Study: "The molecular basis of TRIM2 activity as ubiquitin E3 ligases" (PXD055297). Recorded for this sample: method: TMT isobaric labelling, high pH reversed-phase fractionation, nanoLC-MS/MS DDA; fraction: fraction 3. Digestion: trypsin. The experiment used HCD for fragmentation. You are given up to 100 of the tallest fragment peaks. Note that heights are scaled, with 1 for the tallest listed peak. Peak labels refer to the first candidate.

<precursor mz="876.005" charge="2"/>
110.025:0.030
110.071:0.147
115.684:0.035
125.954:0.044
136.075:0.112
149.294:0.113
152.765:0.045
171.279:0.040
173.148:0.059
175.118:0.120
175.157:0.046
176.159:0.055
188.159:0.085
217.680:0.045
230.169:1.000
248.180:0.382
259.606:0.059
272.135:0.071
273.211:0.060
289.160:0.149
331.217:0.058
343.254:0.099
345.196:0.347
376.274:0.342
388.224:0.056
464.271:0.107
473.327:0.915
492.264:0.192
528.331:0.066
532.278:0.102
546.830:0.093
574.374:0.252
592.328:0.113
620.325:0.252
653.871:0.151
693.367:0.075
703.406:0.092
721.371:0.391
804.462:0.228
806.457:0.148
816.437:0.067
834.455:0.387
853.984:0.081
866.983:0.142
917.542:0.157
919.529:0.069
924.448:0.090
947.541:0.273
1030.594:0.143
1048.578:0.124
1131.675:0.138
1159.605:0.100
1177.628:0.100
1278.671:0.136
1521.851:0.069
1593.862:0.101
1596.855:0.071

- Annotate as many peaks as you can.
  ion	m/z
intact tag	230.17
b1	345.20
y1	376.27
a2	464.27
y2	473.33
b2	492.26
y3	574.37
a3	592.33
b3	620.33
y4	703.41
b4	721.37
y5	804.46
a5	806.46
b5-H2O	816.44
b5	834.46
prec-H2O 2+	866.98
y6	917.54
b6	947.54
b7	1048.58
y8	1131.68
b8-H2O	1159.61
b8	1177.63
b9	1278.67

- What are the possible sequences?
  1. (tmt)-DFQTLLTETPK(tmt) (prob. 99%)

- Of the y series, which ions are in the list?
  y1, y2, y3, y4, y5, y6 and y8.

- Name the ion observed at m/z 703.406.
  The peak at m/z 703.406 comes from y4, that is, the last 4 residues (ETPK), charge 1+.

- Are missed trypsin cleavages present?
  None were missed.

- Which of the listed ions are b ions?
  b1, b2, b3, b4, b5, b6, b7, b8 and b9.